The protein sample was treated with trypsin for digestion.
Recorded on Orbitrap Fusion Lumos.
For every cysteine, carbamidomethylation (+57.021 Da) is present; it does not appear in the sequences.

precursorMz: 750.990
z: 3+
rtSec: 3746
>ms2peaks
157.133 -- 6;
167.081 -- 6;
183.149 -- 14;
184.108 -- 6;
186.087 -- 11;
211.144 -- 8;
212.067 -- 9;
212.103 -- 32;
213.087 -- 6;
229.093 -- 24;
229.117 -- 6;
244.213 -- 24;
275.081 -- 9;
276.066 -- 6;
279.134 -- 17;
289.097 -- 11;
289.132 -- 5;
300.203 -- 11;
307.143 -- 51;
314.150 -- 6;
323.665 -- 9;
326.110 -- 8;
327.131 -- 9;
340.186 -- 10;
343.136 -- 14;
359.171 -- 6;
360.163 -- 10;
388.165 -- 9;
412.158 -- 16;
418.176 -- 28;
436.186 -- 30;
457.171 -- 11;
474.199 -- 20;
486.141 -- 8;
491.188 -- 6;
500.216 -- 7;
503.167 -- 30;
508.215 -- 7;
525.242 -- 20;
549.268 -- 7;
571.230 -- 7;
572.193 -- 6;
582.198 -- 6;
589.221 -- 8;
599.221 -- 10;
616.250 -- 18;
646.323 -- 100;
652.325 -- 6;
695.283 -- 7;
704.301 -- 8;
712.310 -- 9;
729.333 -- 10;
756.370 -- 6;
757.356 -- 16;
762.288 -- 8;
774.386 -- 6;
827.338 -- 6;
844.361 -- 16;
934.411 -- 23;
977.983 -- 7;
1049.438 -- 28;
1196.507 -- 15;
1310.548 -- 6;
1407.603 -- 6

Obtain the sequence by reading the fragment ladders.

The precursor at m/z 750.990 with charge 3+ has a neutral mass of 2249.948 Da.

y ladder, read from the C-terminal end, beginning with water plus a proton (19.018):
y2 307.143: +288.125 = a gap (could be C(+57.02) + K, in either order)
y3 436.186: +129.043 = E
y4 549.268: +113.082 = L/I
y5 646.323: +97.055 = P
y6 774.386: +128.063 = Q
y7 934.411: +160.025 = C(+57.02)
y8 1049.438: +115.027 = D
y9 1196.507: +147.069 = F
y10 1310.548: +114.041 = N
y11 1407.603: +97.055 = P
Intact peptide (MH+) less the final y ion: 843.35 = residues left unassigned

b ions read from the N-terminal end; the starting point is a proton (1.007):
b2 229.093: +228.086 = a gap (could be M + P, or N + N, in either order)
b3 343.136: +114.043 = N
b4 503.167: +160.031 = C(+57.02)
b5 616.250: +113.083 = L/I
b6 729.333: +113.083 = L/I
b7 844.361: +115.028 = D

Result: <gap 228.086>NCLLDPNFDCQPLE<gap 288.125>, incomplete where a mass is shown. L stands for leucine or isoleucine, which have the same mass.

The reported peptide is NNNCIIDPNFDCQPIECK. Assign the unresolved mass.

228.086 Da is NN, whose residues add up to 228.086.
288.125 Da is C[Carbamidomethyl]K, whose residues add up to 288.126.
Calculated mass 2249.950 Da; observed 2249.948 Da.

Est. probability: 99%
Marked peaks: 307.143 [y2]; 436.186 [y3]; 549.268 [y4]; 646.323 [y5]; 323.665 [y5++]; 774.386 [y6]; 934.411 [y7]; 1049.438 [y8]; 1196.507 [y9]; 1310.548 [y10]; 1407.603 [y11]; 704.301 [y11++]; 229.093 [b2]; 343.136 [b3]; 503.167 [b4]; 616.250 [b5]; 729.333 [b6]; 844.361 [b7]; 289.132 [y2-H2O]; 418.176 [y3-H2O]; 756.370 [y6-H2O]; 757.356 [y6-NH3]; 212.067 [b2-NH3]; 326.110 [b3-NH3]; 486.141 [b4-NH3]; 599.221 [b5-NH3]; 712.310 [b6-NH3]; 827.338 [b7-NH3]; 183.149 [internal PI-CO]; 184.108 [internal PN-CO]; 211.144 [internal PI]; 212.103 [internal PN]; 213.087 [internal DP]; 229.117 [internal ID]; 275.081 [internal NC]; 276.066 [internal DC]; 289.097 [internal CQ]; 327.131 [internal DPN]; 340.186 [internal PIE]; 359.171 [internal PNF]; 388.165 [internal NCI]; 474.199 [internal DPNF]; 500.216 [internal PIEC]; 762.288 [internal PNFDCQ]